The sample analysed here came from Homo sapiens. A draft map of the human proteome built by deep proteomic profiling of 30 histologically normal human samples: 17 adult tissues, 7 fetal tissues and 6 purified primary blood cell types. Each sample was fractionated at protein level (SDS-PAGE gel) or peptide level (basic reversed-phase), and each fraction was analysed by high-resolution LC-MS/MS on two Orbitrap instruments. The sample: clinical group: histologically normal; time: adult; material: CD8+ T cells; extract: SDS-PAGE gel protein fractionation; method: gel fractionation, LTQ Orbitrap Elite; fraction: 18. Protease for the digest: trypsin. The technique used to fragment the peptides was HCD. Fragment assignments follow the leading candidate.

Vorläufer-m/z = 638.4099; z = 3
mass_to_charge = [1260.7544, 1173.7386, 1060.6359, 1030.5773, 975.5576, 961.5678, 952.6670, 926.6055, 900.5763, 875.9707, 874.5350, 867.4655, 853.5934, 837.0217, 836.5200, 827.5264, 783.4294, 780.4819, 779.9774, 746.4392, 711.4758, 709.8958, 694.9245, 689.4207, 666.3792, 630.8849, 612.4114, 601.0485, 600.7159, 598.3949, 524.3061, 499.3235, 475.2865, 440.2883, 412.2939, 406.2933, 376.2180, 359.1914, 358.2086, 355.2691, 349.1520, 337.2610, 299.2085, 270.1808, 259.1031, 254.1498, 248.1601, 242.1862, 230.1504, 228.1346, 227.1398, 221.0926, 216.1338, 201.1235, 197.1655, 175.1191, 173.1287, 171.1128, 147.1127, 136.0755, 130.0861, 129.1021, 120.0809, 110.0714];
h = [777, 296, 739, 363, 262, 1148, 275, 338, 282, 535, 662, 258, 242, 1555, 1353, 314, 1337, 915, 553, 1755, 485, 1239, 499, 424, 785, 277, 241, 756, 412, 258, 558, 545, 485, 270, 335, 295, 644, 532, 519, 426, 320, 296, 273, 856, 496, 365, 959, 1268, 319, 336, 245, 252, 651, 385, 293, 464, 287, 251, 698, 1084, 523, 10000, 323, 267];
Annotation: 129.1021 = y1-H2O; 130.0861 = y1-NH3; 147.1127 = y1; 230.1504 = y2-H2O; 242.1862 = b2; 248.1601 = y2; 299.2085 = internal KLG; 337.2610 = b3-H2O; 355.2691 = b3; 358.2086 = y3-H2O; 359.1914 = y3-NH3; 376.2180 = y3; 412.2939 = b4; 475.2865 = y4; 600.7159 = y17+++; 601.0485 = y17+++ iso1; 630.8849 = y12++; 689.4207 = y6; 694.9245 = y13++; 746.4392 = y7; 779.9774 = y15++; 780.4819 = y15++ iso1; 827.5264 = y16-H2O++; 836.5200 = y16++; 837.0217 = y16++ iso1; 853.5934 = b8; 874.5350 = y8; 900.5763 = y17++; 952.6670 = b9; 961.5678 = y9; 1060.6359 = y10; 1260.7544 = y12
Peptide: IKLGIKSLVSKGTLVQTK - 50%; else IKLGLKSLVSKGTLVQTK - 50%
Mass alone cannot separate the I and L versions.
Measured neutral mass: 1912.208 Da